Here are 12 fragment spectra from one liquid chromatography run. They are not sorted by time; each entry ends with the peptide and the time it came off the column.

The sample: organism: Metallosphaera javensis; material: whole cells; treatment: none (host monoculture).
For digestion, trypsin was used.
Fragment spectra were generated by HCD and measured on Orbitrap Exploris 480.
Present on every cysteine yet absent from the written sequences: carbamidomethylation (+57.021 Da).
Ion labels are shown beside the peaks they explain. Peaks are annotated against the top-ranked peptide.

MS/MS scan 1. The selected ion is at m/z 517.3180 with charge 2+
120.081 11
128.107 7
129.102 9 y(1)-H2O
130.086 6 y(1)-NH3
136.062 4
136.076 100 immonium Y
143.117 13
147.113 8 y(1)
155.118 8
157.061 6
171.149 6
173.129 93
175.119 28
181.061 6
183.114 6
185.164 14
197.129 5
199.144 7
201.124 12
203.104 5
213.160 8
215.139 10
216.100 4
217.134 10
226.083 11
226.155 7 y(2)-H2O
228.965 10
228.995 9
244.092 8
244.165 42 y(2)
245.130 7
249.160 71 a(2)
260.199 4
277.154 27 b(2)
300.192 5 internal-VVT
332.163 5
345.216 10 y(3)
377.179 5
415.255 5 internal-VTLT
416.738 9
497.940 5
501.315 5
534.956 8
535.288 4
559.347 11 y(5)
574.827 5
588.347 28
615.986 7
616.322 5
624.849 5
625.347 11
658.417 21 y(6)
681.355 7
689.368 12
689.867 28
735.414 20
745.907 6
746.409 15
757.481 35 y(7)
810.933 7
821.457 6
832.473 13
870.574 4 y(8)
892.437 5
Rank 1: YLVVTLTPK
Certainty: 0.99
tR = 46.7 min

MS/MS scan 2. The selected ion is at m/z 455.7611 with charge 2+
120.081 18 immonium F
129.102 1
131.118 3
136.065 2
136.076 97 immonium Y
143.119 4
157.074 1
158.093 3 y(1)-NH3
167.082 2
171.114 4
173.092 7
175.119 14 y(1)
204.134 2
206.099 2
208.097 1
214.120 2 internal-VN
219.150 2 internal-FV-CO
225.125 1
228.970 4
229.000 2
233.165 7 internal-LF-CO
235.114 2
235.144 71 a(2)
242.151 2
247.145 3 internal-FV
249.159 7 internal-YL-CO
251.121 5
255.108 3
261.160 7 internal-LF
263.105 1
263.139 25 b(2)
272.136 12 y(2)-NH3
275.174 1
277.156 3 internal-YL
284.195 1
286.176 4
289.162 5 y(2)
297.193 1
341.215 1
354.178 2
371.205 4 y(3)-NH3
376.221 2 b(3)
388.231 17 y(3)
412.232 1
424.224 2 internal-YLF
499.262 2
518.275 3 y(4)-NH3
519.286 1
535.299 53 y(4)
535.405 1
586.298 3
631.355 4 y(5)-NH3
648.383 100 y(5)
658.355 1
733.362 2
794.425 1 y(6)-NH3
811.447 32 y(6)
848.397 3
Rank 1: VYLFVNR
Certainty: 0.99
Likely co-fragmented peptide: LQMFDFSSHAGK [z=3] - y(2) 204.13, b(2) 242.15, y(3) 275.17, y(4) 412.23, y(5) 499.26, y(6) 586.30, y(7) 733.36
tR = 41.8 min

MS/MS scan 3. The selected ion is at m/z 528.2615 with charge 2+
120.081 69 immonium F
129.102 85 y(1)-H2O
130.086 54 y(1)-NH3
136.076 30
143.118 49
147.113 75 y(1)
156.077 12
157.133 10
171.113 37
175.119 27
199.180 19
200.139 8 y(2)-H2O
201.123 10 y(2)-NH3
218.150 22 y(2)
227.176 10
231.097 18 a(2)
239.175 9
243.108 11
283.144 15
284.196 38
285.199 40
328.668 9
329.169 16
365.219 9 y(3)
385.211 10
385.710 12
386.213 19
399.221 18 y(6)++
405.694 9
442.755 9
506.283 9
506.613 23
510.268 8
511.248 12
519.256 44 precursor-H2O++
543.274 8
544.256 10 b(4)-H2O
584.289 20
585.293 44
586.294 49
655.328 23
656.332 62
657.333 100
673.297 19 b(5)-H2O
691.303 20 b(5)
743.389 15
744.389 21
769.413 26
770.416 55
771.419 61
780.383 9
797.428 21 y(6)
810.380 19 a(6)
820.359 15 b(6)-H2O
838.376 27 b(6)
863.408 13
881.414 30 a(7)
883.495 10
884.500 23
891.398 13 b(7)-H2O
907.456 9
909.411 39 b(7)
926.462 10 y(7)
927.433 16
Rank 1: EEFREFAK
Certainty: 0.99
tR = 24.8 min

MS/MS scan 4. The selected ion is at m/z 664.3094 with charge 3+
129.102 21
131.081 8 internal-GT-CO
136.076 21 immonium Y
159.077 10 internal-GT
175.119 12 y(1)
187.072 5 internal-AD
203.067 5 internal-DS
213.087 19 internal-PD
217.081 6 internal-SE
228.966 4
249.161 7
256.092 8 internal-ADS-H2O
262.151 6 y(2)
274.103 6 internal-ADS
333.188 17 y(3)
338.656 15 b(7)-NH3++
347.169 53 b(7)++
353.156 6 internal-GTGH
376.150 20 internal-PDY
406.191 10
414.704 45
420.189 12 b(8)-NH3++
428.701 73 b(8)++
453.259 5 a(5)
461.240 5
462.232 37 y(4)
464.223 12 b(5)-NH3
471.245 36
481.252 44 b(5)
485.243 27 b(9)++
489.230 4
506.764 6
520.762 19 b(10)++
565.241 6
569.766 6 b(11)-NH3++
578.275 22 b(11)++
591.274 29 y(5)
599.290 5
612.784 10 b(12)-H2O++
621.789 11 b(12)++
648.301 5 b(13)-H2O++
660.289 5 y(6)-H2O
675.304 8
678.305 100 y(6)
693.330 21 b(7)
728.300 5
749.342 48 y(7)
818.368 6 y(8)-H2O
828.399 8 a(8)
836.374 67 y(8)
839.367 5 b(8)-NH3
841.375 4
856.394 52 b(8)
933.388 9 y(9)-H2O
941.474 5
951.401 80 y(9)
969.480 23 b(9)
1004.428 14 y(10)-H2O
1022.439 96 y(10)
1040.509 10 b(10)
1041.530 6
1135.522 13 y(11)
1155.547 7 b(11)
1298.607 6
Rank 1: KGTGHPDYIADSASEEASR
Certainty: 0.99
tR = 22.2 min

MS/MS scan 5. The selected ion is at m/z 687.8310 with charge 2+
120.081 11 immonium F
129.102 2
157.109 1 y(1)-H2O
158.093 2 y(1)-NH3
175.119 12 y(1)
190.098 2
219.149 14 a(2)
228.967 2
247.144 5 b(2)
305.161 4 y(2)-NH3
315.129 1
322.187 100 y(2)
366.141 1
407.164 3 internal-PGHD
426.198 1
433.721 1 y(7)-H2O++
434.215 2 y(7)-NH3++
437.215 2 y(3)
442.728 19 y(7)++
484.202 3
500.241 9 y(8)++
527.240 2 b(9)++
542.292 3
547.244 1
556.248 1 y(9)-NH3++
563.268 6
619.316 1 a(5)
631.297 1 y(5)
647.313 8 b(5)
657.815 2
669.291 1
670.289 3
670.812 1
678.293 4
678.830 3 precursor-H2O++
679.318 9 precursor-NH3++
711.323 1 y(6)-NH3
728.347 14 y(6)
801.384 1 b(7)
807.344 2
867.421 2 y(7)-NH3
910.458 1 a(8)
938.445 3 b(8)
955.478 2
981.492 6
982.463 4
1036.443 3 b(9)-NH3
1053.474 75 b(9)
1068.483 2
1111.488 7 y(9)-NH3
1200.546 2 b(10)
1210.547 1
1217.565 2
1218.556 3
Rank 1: FVEDRPGHDFR
Certainty: 0.99
tR = 21.9 min

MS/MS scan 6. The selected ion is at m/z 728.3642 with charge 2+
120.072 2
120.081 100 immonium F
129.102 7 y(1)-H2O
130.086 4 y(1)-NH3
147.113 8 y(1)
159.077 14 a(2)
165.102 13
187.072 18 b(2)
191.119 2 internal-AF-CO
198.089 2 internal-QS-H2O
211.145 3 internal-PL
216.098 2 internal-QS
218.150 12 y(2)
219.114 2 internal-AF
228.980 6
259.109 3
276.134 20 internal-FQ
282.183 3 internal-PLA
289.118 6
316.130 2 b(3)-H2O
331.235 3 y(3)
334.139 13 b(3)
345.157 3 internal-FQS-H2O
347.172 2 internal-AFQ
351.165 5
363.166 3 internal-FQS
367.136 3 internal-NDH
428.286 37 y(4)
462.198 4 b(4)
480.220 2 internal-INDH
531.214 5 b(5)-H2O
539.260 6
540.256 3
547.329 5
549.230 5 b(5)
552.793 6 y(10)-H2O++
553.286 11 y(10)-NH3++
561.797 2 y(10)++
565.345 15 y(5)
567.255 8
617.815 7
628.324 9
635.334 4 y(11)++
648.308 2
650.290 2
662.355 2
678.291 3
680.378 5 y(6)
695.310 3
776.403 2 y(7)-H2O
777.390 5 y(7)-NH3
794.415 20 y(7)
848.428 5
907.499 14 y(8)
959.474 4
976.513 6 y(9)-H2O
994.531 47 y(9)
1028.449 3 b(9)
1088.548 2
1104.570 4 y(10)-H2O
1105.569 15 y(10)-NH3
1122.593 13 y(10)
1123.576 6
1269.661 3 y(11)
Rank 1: DAFQSINDHPLAK
Certainty: 0.99
tR = 35.3 min

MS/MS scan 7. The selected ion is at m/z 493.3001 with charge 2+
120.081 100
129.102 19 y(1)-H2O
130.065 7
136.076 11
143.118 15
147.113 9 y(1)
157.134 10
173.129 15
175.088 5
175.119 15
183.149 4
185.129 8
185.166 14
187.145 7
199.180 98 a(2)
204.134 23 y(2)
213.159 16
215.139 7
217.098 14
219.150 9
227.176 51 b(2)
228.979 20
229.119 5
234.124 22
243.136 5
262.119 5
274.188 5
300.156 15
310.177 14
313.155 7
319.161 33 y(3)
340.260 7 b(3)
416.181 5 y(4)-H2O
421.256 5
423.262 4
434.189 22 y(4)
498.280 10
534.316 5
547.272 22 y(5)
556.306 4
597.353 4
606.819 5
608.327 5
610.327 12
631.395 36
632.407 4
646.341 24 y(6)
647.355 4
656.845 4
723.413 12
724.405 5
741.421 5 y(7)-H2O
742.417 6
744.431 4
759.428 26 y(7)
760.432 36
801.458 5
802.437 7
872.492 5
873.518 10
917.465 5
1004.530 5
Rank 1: LLLVIDDGK
Certainty: 0.99
tR = 52.7 min

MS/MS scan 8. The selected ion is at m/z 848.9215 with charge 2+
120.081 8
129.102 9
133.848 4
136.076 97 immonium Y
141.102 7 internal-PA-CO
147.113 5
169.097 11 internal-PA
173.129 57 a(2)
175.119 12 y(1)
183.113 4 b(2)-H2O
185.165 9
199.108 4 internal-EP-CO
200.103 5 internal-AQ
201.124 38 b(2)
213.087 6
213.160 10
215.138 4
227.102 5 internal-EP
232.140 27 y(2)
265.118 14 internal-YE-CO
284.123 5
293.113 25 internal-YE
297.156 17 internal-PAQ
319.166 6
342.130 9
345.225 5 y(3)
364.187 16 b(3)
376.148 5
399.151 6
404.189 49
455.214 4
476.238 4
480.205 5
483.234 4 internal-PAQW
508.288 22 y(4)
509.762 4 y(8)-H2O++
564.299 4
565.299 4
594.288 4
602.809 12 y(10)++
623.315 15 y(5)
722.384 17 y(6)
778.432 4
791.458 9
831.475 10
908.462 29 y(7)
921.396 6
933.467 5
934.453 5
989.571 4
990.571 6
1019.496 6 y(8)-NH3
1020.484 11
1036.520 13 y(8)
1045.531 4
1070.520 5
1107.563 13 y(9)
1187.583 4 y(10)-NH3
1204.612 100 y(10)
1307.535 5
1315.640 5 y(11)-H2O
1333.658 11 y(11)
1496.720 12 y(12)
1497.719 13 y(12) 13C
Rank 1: SIYEPAQWVDYLGR
Certainty: 0.99
tR = 70.5 min

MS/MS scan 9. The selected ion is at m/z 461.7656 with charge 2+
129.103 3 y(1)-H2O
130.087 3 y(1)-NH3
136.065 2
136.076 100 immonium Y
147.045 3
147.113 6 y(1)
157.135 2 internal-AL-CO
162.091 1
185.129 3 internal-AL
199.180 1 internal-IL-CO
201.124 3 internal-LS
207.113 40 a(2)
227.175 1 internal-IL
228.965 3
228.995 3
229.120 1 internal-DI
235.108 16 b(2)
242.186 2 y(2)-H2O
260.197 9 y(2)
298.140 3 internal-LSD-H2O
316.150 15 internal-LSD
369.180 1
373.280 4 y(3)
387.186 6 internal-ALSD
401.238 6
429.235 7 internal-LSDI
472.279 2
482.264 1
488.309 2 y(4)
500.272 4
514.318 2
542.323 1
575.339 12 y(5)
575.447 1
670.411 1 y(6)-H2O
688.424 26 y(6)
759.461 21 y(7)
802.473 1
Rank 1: YALSDILK
Certainty: 0.99
tR = 55.2 min

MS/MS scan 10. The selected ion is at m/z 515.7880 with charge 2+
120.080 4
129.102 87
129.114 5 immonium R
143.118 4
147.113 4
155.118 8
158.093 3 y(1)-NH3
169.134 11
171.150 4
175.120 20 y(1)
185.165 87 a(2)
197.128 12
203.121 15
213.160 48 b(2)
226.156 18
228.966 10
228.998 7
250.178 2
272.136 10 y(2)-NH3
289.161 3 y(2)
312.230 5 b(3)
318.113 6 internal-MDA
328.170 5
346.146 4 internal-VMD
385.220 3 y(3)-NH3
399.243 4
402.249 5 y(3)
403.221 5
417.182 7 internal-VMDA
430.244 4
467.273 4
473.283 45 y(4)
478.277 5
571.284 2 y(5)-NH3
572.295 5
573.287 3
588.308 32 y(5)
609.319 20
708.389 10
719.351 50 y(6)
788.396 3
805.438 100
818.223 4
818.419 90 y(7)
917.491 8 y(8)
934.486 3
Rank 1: LVVMDAINR
Certainty: 0.99
tR = 42.9 min

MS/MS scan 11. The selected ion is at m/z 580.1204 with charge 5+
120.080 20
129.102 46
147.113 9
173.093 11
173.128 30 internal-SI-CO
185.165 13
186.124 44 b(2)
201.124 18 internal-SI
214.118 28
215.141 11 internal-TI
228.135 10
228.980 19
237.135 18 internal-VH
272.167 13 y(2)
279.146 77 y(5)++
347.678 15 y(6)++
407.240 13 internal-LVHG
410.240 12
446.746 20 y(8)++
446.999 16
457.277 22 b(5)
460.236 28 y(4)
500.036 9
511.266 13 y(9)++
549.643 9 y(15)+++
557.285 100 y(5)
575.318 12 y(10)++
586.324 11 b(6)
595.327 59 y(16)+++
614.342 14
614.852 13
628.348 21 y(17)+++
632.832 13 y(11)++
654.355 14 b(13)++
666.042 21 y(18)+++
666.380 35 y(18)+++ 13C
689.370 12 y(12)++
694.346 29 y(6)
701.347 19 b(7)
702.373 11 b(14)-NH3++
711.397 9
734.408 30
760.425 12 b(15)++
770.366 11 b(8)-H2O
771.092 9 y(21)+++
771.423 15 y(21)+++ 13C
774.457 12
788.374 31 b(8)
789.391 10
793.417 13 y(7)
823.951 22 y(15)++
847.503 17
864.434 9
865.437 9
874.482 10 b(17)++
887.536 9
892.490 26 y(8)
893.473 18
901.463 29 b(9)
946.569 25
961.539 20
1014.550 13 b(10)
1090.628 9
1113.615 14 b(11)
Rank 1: KGGTIEDSILVHGLVLDKEVVHPGMPR
Certainty: 0.99
tR = 52.7 min

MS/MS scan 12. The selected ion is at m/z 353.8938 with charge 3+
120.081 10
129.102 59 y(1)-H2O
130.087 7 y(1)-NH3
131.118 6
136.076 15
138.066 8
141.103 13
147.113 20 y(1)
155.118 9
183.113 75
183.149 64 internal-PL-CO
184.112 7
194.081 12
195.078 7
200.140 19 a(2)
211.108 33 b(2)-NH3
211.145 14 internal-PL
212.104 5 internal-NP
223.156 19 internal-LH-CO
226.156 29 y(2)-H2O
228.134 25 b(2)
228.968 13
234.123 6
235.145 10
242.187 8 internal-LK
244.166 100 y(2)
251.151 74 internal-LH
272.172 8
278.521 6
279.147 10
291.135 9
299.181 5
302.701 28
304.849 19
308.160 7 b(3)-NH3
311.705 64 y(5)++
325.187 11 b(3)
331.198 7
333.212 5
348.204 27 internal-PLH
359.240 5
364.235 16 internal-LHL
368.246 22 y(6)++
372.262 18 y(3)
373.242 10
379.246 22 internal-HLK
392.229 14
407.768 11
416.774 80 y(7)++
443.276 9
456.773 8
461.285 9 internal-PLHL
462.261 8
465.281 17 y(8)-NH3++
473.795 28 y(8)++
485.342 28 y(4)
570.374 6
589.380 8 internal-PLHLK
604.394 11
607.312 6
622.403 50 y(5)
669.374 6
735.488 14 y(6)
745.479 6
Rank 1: LNPLHLKPK
Certainty: 0.99
tR = 23.8 min